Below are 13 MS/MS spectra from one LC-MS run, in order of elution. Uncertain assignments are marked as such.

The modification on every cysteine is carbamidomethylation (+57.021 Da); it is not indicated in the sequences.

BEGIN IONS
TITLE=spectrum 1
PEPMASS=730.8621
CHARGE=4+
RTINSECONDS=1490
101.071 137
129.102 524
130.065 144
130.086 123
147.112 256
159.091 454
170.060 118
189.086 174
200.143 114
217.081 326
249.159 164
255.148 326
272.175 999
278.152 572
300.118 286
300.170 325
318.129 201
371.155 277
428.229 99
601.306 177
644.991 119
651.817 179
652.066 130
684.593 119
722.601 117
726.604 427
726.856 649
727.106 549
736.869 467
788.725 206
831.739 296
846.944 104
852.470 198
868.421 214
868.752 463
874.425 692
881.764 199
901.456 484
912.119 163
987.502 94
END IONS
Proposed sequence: WLQETSKDSSGTKPANKRPMSSPEMK - strong
Peak identities:
ion	m/z
imm Q	101.071
y1-H2O	129.102
y1-NH3	130.086
y1	147.112
imm W	159.091
int. TS	189.086
a2	272.175
y2	278.152
int. ETS-H2O	300.118
b2	300.170
int. ETS	318.129
b3	428.229
y18+++	644.991
parent-NH3++++	726.604
parent-NH3++++ isotope	726.856
parent-NH3++++ 2nd isotope	727.106
y13++	736.869
y22+++	788.725
y23+++	831.739
y24+++	874.425
b24+++	881.764
y25+++	912.119

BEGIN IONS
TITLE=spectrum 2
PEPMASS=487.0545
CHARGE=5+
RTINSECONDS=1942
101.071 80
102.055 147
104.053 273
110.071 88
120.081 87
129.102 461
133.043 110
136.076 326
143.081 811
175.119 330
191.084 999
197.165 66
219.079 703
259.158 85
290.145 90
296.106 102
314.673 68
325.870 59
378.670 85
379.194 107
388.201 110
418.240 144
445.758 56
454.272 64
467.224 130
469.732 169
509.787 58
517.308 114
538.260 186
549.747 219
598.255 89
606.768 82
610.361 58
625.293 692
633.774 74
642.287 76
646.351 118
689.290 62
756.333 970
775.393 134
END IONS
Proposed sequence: KLTGIKHELQANCYEEVKDR - very strong
Peak identities:
ion	m/z
imm Q	101.071
imm E	102.055
imm H	110.071
imm C(cam)	133.043
imm Y	136.076
y1	175.119
y4++	259.158
y2	290.145
y5-H2O++	314.673
y6-H2O++	379.194
y6++	388.201
y3	418.240
b8-NH3++	445.758
b8++	454.272
y7++	469.732
y4	517.308
y8++	549.747
y9-NH3++	598.255
y9++	606.768
b11++	610.361
y10-NH3++	633.774
y10++	642.287
y5	646.351
y6	775.393

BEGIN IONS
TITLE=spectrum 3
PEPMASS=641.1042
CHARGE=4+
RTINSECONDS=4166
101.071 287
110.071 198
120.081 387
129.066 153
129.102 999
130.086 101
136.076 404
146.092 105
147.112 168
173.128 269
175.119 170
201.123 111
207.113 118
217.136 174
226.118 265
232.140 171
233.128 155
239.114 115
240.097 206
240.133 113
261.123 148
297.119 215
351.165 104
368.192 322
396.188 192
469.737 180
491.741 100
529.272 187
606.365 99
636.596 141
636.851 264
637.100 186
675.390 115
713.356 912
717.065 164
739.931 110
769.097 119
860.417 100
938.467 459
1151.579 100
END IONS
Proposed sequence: QQGVLALRPYLQKQPQPSPAEGR - strong
Peak identities:
ion	m/z
a1	101.071
imm Y	136.076
y1	175.119
int. QP	226.118
y2	232.140
int. PY-CO	233.128
b2-H2O	239.114
b2-NH3	240.097
int. PY	261.123
b3-NH3	297.119
b4-NH3	396.188
y9++	469.737
y5	529.272
parent-H2O++++	636.596
parent-NH3++++	636.851
parent-NH3++++ isotope	637.100
b12-H2O++	675.390
y7	713.356
y19+++	717.065
b13-NH3++	739.931
y21+++	769.097
y9	938.467

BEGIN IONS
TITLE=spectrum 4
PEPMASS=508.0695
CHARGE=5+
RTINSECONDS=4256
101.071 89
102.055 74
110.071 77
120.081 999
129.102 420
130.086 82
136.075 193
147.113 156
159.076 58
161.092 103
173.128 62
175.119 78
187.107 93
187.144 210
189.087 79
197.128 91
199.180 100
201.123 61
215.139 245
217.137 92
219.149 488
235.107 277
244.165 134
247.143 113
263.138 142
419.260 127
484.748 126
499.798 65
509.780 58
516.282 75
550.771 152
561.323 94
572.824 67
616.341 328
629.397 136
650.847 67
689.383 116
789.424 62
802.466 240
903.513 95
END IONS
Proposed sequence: FVTSNTQELGKDKWLCPLSGKK - weak
Peak identities:
ion	m/z
imm Q	101.071
imm E	102.055
imm F	120.081
y1-H2O	129.102
y1-NH3	130.086
y1	147.113
a2	219.149
b2	247.143
y4	419.260
y6	629.397
y7	789.424

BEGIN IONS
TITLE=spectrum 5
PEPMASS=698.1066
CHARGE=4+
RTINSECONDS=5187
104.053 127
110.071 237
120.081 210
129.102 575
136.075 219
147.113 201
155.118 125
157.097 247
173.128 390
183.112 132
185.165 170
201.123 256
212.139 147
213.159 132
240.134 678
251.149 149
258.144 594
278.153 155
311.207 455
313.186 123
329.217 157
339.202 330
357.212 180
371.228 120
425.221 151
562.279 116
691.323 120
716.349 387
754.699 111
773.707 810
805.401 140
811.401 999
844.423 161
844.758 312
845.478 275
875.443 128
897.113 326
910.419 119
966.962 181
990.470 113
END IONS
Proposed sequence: VGTVIGSNKLEQMPSKEDAIEHFMK via the M+1 peak - strong
Peak identities:
ion	m/z
imm M	104.053
imm H	110.071
imm F	120.081
a2	129.102
y1	147.113
b2	157.097
int. TV-CO	173.128
int. TV-H2O	183.112
int. VI-CO	185.165
int. TV	201.123
int. VI	213.159
b3-H2O	240.134
b3	258.144
y2	278.153
int. PSK	313.186
a4	329.217
b4-H2O	339.202
b4	357.212
int. KLE	371.228
y3	425.221
y4	562.279
y5	691.323
y12++	716.349
y19+++	754.699
y20+++	773.707
y21+++	811.401
y22+++	844.423
y22+++ isotope	844.758
y7	875.443
y24+++	897.113
y15++	910.419
y16++	966.962
y8	990.470

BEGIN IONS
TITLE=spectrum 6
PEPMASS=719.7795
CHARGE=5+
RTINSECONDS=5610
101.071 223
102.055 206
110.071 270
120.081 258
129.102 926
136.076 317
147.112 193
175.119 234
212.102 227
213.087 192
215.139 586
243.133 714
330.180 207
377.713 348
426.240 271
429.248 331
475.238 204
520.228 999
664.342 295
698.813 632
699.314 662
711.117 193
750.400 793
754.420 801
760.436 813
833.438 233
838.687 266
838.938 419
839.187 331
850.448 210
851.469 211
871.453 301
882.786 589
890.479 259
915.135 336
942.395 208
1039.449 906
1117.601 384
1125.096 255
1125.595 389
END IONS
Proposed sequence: IELQRNPPPNADPNMKLFTIRGTPQQIDYAR via the M+1 peak - strong
Peak identities:
ion	m/z
imm Q	101.071
imm E	102.055
imm F	120.081
imm Y	136.076
y1	175.119
a2	215.139
b2	243.133
b6++	377.713
b7++	426.240
b12-H2O++	664.342
y19+++	750.400
b6	754.420
y14++	833.438
b7	851.469
y23+++	882.786
y24+++	915.135
y19++	1125.096
y19++ isotope	1125.595

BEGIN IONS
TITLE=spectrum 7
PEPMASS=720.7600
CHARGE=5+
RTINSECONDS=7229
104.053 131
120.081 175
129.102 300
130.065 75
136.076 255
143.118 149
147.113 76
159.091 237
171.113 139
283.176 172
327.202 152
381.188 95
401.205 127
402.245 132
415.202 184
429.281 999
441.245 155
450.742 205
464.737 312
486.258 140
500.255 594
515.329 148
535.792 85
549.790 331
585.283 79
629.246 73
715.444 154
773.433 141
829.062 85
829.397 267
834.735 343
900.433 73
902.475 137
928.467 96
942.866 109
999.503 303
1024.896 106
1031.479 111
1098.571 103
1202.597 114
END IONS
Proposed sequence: KDHPFGFVAVPTKNPDGTMNLMNWECAIPGKK - strong
Peak identities:
ion	m/z
imm M	104.053
imm F	120.081
y1-H2O	129.102
int. VA-CO	143.118
y1	147.113
imm W	159.091
int. VA	171.113
int. PGK	283.176
int. PTK	327.202
b3	381.188
b7++	415.202
y4	429.281
int. PTKN	441.245
b8++	464.737
b9++	500.255
b10++	549.790
y7	773.433
b7	829.397
y22+++	834.735
y8	902.475
b8	928.467
b9	999.503
y18++	1031.479
b10	1098.571
y10	1202.597

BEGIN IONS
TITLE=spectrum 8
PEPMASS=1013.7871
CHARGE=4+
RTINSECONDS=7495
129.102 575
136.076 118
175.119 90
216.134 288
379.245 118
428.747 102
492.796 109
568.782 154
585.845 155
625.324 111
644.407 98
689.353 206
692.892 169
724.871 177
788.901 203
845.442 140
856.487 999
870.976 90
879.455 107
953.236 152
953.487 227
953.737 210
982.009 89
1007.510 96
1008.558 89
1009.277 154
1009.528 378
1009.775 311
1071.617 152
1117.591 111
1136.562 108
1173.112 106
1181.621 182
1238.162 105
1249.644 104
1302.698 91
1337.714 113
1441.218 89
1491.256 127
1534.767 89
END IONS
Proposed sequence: KLHEEEIQELQAQIQEQHVQIDVDVSKPDLTAALR via the M+1 peak - strong
Peak identities:
ion	m/z
y1	175.119
int. SK	216.134
b3	379.245
y8++	428.747
y9++	492.796
b9++	568.782
y11++	585.845
b10++	625.324
y6	644.407
b11++	689.353
y13++	692.892
b12++	724.871
b13++	788.901
b14++	845.442
y8	856.487
y16++	870.976
b7	879.455
y33++++	953.236
y33++++ isotope	953.487
y33++++ 2nd isotope	953.737
b8	1007.510
parent-NH3++++	1009.277
parent-NH3++++ isotope	1009.528
parent-NH3++++ 2nd isotope	1009.775
y10	1071.617
y20++	1117.591
b9	1136.562
y21-NH3++	1173.112
y21++	1181.621
y22++	1238.162
b10	1249.644
y24++	1337.714
b24++	1441.218

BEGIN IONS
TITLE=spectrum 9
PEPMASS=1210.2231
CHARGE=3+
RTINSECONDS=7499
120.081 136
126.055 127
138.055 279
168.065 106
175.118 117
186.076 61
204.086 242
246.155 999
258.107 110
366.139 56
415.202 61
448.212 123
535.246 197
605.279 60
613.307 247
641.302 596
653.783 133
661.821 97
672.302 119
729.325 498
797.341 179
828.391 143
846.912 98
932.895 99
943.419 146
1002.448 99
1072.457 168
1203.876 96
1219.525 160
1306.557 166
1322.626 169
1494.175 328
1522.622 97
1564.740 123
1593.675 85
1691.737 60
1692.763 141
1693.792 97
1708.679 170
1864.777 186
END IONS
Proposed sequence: FLNEHPGGEEVLLEQAGVDASESFEDVGHSSDAR via the M+1 peak - strong
Peak identities:
ion	m/z
imm F	120.081
y1	175.118
y2	246.155
int. EQ	258.107
y4	448.212
y5	535.246
b11++	605.279
a5	613.307
b5	641.302
y12++	653.783
b12++	661.821
y6	672.302
y7	729.325
y15++	797.341
y8	828.391
b15++	846.912
y18++	932.895
y9	943.419
y10	1072.457
parent-H2O+++	1203.876
y11	1219.525
y12	1306.557
b12	1322.626
y29++	1494.175
y14	1522.622
b14	1564.740
y15	1593.675
b32++	1691.737
y16	1708.679
y18	1864.777

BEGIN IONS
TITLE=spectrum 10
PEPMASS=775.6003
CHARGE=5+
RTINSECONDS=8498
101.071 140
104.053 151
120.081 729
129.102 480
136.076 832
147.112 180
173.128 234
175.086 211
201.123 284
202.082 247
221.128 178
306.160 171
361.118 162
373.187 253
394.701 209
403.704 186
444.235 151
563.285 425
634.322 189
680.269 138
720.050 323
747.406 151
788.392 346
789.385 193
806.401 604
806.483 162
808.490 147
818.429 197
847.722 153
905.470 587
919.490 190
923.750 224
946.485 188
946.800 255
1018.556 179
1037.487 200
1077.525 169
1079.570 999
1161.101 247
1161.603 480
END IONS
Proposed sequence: KDLYANTVLSGGTTMYPGIADRMQKEITALAPSTMK via the M+1 peak - strong
Peak identities:
ion	m/z
imm Q	101.071
imm M	104.053
y1-H2O	129.102
imm Y	136.076
y1	147.112
int. TV-CO	173.128
int. TV	201.123
int. SGG	202.082
b7-H2O++	394.701
b7++	403.704
b8-H2O++	444.235
y5	563.285
y6	634.322
y20+++	720.050
y7	747.406
b7-H2O	788.392
b7	806.401
b8	905.470
y9	919.490
b9	1018.556
y20++	1079.570
y21++	1161.101
y21++ isotope	1161.603

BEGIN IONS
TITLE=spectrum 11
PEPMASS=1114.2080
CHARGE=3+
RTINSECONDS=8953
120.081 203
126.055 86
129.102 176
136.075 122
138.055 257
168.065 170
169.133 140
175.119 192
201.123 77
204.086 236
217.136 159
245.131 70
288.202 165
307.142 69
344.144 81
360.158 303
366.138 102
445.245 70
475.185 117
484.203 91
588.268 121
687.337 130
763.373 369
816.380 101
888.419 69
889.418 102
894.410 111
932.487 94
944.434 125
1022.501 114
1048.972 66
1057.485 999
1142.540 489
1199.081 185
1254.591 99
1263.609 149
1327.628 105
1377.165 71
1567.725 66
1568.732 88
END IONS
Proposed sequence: LMDLDVEQLGIPEQEYSCVVKMPSGEFAR - strong
Peak identities:
ion	m/z
imm F	120.081
imm Y	136.075
y1	175.119
a2	217.136
b2	245.131
int. DLD	344.144
b3	360.158
int. MDLD	475.185
int. PEQE	484.203
b5	588.268
b6	687.337
y7	763.373
b7	816.380
y8	894.410
b8	944.434
y9	1022.501
y18-NH3++	1048.972
y18++	1057.485
y20++	1142.540
y21++	1199.081
y22-NH3++	1254.591
y23++	1327.628
y24++	1377.165

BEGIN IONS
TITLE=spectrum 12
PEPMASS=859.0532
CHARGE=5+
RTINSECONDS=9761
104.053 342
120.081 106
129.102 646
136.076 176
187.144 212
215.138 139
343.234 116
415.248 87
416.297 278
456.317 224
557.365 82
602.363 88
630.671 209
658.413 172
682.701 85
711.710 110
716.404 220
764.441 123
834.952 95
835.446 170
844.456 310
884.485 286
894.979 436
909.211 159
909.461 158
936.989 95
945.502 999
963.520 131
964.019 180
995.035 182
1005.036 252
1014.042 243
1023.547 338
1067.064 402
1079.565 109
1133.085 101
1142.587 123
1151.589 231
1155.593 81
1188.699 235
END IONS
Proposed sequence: TLKLTTPTYGDLNHLVSATMSGVTTCLRFPGQLNADLRK via the M+1 peak - strong
Peak identities:
ion	m/z
imm M	104.053
imm F	120.081
y1-H2O	129.102
imm Y	136.076
a2	187.144
b2	215.138
b3	343.234
y7++	415.248
y3	416.297
b4	456.317
b5	557.365
y5	602.363
y16+++	630.671
b6	658.413
y18+++	682.701
y19+++	711.710
y6	716.404
y13++	764.441
b15++	834.952
y14-H2O++	835.446
y14++	844.456
b16++	884.485
y15++	894.979
y16-NH3++	936.989
y16++	945.502
b18++	963.520
b18++ isotope	964.019
y17++	995.035
b19-H2O++	1005.036
b19++	1014.042
y18++	1023.547
y19++	1067.064
b20++	1079.565
b22-H2O++	1142.587
b22++	1151.589

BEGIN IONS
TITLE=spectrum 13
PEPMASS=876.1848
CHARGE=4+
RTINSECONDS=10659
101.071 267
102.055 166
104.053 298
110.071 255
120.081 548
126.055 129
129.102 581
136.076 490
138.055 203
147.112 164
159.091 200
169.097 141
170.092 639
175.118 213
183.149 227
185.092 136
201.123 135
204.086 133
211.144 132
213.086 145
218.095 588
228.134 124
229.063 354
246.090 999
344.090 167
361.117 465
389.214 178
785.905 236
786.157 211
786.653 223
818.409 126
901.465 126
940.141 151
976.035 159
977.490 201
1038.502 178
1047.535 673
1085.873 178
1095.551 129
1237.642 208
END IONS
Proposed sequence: NMDPLNDNIATLLHQSSDKFVSELWKDVDR via the M+1 peak - strong
Peak identities:
ion	m/z
imm Q	101.071
imm E	102.055
imm M	104.053
imm H	110.071
imm F	120.081
imm W	159.091
y1	175.118
int. PL-CO	183.149
int. DP-CO	185.092
int. PL	211.144
int. DP	213.086
a2	218.095
int. LN	228.134
b2-NH3	229.063
b2	246.090
b3-NH3	344.090
b3	361.117
y3	389.214
y27++++	785.905
y27++++ isotope	786.157
y6	818.409
y25+++	977.490
y17++	1038.502
y27+++	1047.535
y28+++	1085.873
y21++	1237.642

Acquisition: The sample was obtained from Homo sapiens. The proteins underwent trypsin digestion. Ion dissociation was performed by HCD.